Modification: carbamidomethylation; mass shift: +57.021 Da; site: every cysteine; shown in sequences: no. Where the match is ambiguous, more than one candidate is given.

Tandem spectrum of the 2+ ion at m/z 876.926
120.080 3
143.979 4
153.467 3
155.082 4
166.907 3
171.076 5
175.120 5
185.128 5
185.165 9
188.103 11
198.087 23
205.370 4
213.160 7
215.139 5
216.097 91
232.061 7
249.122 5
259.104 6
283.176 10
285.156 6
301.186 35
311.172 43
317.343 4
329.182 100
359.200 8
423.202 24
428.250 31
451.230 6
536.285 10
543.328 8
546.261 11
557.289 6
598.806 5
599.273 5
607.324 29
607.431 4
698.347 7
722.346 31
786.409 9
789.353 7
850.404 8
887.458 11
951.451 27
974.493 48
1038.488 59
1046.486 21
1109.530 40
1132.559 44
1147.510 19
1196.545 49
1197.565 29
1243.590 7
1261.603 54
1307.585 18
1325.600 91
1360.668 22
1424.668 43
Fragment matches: 329.182 is b3 | 1325.600 is y12 | 216.097 is b2 | 1038.488 is y9 | 1261.603 is y12-64 | 1196.545 is y11 | 974.493 is y9-64 | 1132.559 is y11-64 | 311.172 is b3-18 | 1424.668 is y13 | 1109.530 is y10 | 301.186 is a3 | 722.346 is y6 | 428.250 is b4 | 607.324 is y5 | 951.451 is y8 | 423.202 is y3 | 198.087 is b2-18 | 1360.668 is y13-64 | 1307.585 is y12-18 | 188.103 is a2 | 546.261 is y10-18^2+ | 887.458 is y8-64 | 536.285 is y4 | 786.409 is y7-64 | 185.165 is internal-LV-28 | 850.404 is y7 | 543.328 is y5-64 | 213.160 is internal-LV | 557.289 is b5 | 185.128 is internal-AL | 175.120 is y1 | 215.139 is internal-TL
Putative peptide: NTLVESASTQDALTM[+15.9949]R
Posterior probability: 0.99
Chemical formula: C70H121N21O29S
Theoretical neutral mass: 1751.8360 Da
Matched intensity: 85%
Bonds covered: 13 of 15
Taxon: Homo sapiens
Measured neutral mass: 1751.837 Da
Residues the ladder does not order: N1-T2, T14-M15

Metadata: Species of origin: Homo sapiens. The experiment used HCD for fragmentation.